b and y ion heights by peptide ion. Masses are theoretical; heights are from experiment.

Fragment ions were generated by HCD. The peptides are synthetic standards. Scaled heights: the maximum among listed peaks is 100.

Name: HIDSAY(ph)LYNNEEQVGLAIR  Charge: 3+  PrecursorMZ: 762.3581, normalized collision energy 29
<pre>
529.3456[100] [y5]
880.3600[72] [b7]
767.2760[55] [b6]
756.4727[50] [y7]
885.5153[48] [y8]
628.4141[47] [y6]
1043.4233[44] [b8]
359.2401[28] [y3]
1014.5579[23] [y9]
700.7795[20] [b11++]
1157.4663[20] [b9]
175.1190[16] [y1]
288.2030[13] [y2]
1128.6007[13] [y10]
472.3242[10] [y4]
524.2463[10] [b5]
1242.6437[10] [y11]
251.1503[9] [b2]
636.2582[8] [b10++]
1271.5093[7] [b10]
366.1772[6] [b3]
1400.5519[6] [b11]
384.1416[4] [b6++]
522.2153[4] [b8++]
878.8643[4] [b14++]
1529.5945[4] [b12]
765.3008[3] [b12++]
440.6837[2] [b7++]
453.2092[1] [b4]
</pre>

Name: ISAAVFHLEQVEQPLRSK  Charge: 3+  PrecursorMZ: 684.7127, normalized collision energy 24
<pre>
970.0234[100] [y17++]
926.5074[85] [y16++]
805.9361[52] [y13++]
890.9888[42] [y15++]
600.3828[33] [y5]
855.4703[33] [y14++]
201.1234[27] [b2]
732.4019[21] [y12++]
857.4839[15] [y7]
662.8484[12] [b12++]
728.4413[12] [y6]
343.1976[9] [b4]
548.7929[9] [b10++]
300.6950[6] [y5++]
442.2660[6] [b5]
598.3271[6] [b11++]
663.8724[6] [y11++]
1096.5786[6] [b10]
1195.6470[6] [b11]
1324.6896[6] [b12]
147.1128[3] [y1]
272.1605[3] [b3]
364.7243[3] [y6++]
542.8091[3] [y9++]
589.3344[3] [b6]
726.8777[3] [b13++]
775.4041[3] [b14++]
909.9967[3] [b16++]
968.5200[3] [b9]
</pre>

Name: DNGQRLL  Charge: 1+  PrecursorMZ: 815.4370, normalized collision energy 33
<pre>
700.4100[100] [y6]
571.2583[11] [b5]
684.3423[6] [b6]
287.0986[4] [b3]
586.3671[4] [y5]
415.1572[3] [b4]
230.0771[2] [b2]
401.2871[2] [y3]
</pre>

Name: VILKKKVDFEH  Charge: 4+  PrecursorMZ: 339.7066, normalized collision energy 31
<pre>
156.0768[100] [y1]
515.7877[28] [y8++]
572.3297[18] [y9++]
451.7402[15] [y7++]
774.3781[14] [y6]
547.2147[12] [y4]
646.2831[11] [y5]
381.8889[10] [y9+++]
432.1878[9] [y3]
902.4730[9] [y7]
285.1194[7] [y2]
213.1598[6] [b2]
</pre>

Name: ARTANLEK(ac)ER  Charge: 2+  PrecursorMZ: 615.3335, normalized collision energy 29
<pre>
1002.5214[100] [y8]
1055.5480[92] [b9]
175.1190[88] [y1]
756.3999[72] [b7]
474.2671[65] [y3]
901.4738[40] [y7]
603.3097[35] [y4]
830.4366[33] [y6]
926.5054[31] [b8]
228.1455[30] [b2]
716.3937[27] [y5]
627.3573[19] [b6]
514.2732[17] [b5]
329.1932[8] [b3]
463.7563[7] [b8++]
579.8149[7] [y9++]
304.1616[6] [y2]
528.2776[5] [b9++]
</pre>

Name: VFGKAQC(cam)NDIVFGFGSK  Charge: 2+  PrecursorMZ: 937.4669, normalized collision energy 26
<pre>
814.3985[100] [y15++]
642.3246[80] [y6]
495.2562[60] [y5]
291.1663[40] [y3]
503.2976[40] [b5]
741.3930[40] [y7]
887.9327[40] [y16++]
1232.6093[40] [b11]
1243.5776[40] [y11]
1442.6732[40] [y13]
432.2605[20] [b4]
631.3562[20] [b6]
785.8878[20] [y14++]
1371.6361[20] [y12]
</pre>

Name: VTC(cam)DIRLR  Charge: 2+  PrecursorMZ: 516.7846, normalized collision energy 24
<pre>
279.1977[100] [y4++]
175.1190[56] [y1]
467.2504[39] [y7++]
557.3882[39] [y4]
476.1810[33] [b4]
416.7265[28] [y6++]
858.4502[28] [b7]
201.1234[22] [b2]
288.2030[11] [y2]
672.4152[11] [y5]
745.3661[11] [b6]
832.4458[11] [y6]
</pre>

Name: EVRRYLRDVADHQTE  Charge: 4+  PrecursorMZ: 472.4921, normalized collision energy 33
<pre>
458.5810[100] [b11+++]
504.2673[42] [b12+++]
148.0604[15] [y1]
687.3679[15] [b11++]
249.1081[14] [y2]
363.5368[9] [b8+++]
546.9535[8] [b13+++]
755.8973[4] [b12++]
271.1639[2] [b4++]
487.2881[2] [b7++]
544.8016[2] [b8++]
629.8544[2] [b10++]
</pre>

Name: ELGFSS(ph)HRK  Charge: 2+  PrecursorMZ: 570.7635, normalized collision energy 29
<pre>
898.3931[100] [y7]
449.7002[93] [y7++]
243.1339[69] [b2]
440.2728[48] [y3]
506.2422[40] [y8++]
300.1554[35] [b3]
694.3032[35] [y5]
303.2139[30] [y2]
147.1128[22] [y1]
607.2712[16] [y4]
841.3716[16] [y6]
447.2238[14] [b4]
421.1895[11] [y6++]
</pre>

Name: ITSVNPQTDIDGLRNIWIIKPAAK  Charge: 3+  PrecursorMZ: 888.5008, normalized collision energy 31
<pre>
386.2398[100] [y4]
1075.1100[72] [y19++]
1132.1315[27] [y20++]
215.1390[26] [b2]
962.5544[19] [y17++]
514.3348[17] [y5]
740.4615[14] [y13++]
854.5170[14] [y15++]
1225.1818[13] [y22++]
147.1128[8] [y1]
515.2824[8] [b5]
218.1499[7] [y2]
1026.5836[7] [y18++]
612.3351[6] [b6]
627.4188[6] [y6]
797.9750[5] [y14++]
912.0305[5] [y16++]
926.5822[5] [y8]
1181.6656[5] [y21++]
1275.7056[4] [y23++]
1479.9158[4] [y13]
289.1870[3] [y3]
302.1711[3] [b3]
401.2395[3] [b4]
841.4414[2] [b8]
956.4683[2] [b9]
</pre>

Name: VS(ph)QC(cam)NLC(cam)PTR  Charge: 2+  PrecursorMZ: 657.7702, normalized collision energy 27
<pre>
373.2194[100] [y3]
533.2501[77] [y4]
760.3770[42] [y6]
920.4077[42] [y7]
646.3341[27] [y5]
175.1190[12] [y1]
460.7075[12] [y7++]
524.7368[5] [y8++]
1048.4663[5] [y8]
276.1666[4] [y2]
267.0740[3] [b2]
</pre>

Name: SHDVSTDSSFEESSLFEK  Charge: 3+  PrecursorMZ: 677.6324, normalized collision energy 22
<pre>
968.4571[100] [y8]
839.4146[95] [y7]
710.3719[71] [y6]
916.3643[56] [b9]
558.2664[39] [y9++]
423.2238[33] [y3]
623.3399[32] [y5]
1115.5255[29] [y9]
596.7413[26] [b11++]
829.3323[23] [b8]
742.3002[22] [b7]
661.2626[19] [b12++]
276.1554[18] [y2]
1063.4327[18] [b10]
536.3079[16] [y4]
147.1128[15] [y1]
415.1698[11] [b8++]
439.1936[11] [b4]
484.7322[9] [y8++]
532.2200[9] [b10++]
526.2256[8] [b5]
704.7786[8] [b13++]
1192.4753[8] [b11]
371.6537[7] [b7++]
1202.5576[7] [y10]
601.7824[6] [y10++]
627.2733[6] [b6]
942.8922[5] [b17++]
225.0982[4] [b2]
458.6858[4] [b9++]
340.1252[3] [b3]
645.2985[3] [y11++]
796.8517[3] [y14++]
878.3708[3] [b16++]
1289.5896[3] [y11]
420.2109[2] [y7++]
748.2946[2] [b14++]
804.8366[2] [b15++]
1495.5819[1] [b14]
</pre>

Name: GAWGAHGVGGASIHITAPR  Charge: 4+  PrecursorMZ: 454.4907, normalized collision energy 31
<pre>
444.2565[100] [y4]
557.3406[89] [y5]
347.7034[56] [y6++]
694.3995[49] [y6]
540.3015[42] [y11++]
458.2530[37] [y14+++]
500.9392[33] [y16+++]
618.3464[30] [y13++]
129.0659[23] [b2]
562.9656[21] [y17+++]
343.2088[14] [y3]
589.8356[11] [y12++]
272.1717[10] [y2]
447.7614[9] [y8++]
175.1190[8] [y1]
511.7907[7] [y10++]
686.8759[7] [y14++]
1079.5956[7] [y11]
404.2454[6] [y7++]
894.5156[6] [y8]
483.2800[5] [y9++]
315.1452[4] [b3]
481.9320[4] [y15+++]
793.3740[4] [b9]
1022.5742[2] [y10]
</pre>

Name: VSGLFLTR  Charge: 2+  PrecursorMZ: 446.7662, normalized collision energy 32
<pre>
793.4567[100] [y7]
706.4246[81] [y6]
536.3191[53] [y4]
175.1190[19] [y1]
187.1077[19] [b2]
389.2507[14] [y3]
649.4032[9] [y5]
244.1292[6] [b3]
276.1666[6] [y2]
325.2052[1] [y5++]
</pre>